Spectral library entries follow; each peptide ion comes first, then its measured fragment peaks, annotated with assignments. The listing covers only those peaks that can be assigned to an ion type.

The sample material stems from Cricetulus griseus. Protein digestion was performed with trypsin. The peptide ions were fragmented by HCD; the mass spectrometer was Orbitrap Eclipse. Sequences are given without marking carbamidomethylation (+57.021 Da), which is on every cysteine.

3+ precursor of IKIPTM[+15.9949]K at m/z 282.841
101.107 4 imm. K
104.053 9 imm. M
129.102 100 y1-H2O
147.112 6 y1
230.150 4 y2-CH4SO
242.186 15 b2
246.627 7 y4++
276.838 8 parent-H2O+++
294.146 11 y2
331.197 4 y3-CH4SO
335.219 4 y6-CH4SO++
355.268 6 b3
358.212 8 y6-H2O++
367.216 12 y6++
395.194 10 y3
428.248 14 y4-CH4SO
474.236 16 y4-H2O
492.247 35 y4
ID confidence: 0.99

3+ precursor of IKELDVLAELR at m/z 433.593
157.133 6 int LA-CO
158.092 5 y1-NH3
175.118 14 y1
185.128 4 int LA
201.087 4 int AE
242.186 5 b2
271.176 6 y2-NH3
288.203 38 y2
301.187 6 y5++
358.161 5 int ELD
371.229 5 b3
417.244 26 y3
457.226 4 int ELDV
486.258 6 int KELD
488.282 100 y4
581.330 3 b5-H2O
599.335 21 b5
601.366 34 y5
670.411 6 a6
680.396 4 b6-H2O
698.404 34 b6
ID confidence: 0.99

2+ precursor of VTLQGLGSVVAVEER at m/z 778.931
173.128 27 a2
175.118 14 y1
201.123 21 b2
242.149 21 int LQ
296.195 16 b3-H2O
299.173 11 int LQG
433.203 14 y3
603.309 21 y5
613.325 14 y12-H2O++
702.375 29 y6
888.473 18 y8
945.496 100 y9
1058.574 24 y10
1115.602 88 y11
1226.628 10 y12-NH3
1243.665 23 y12
ID confidence: 0.99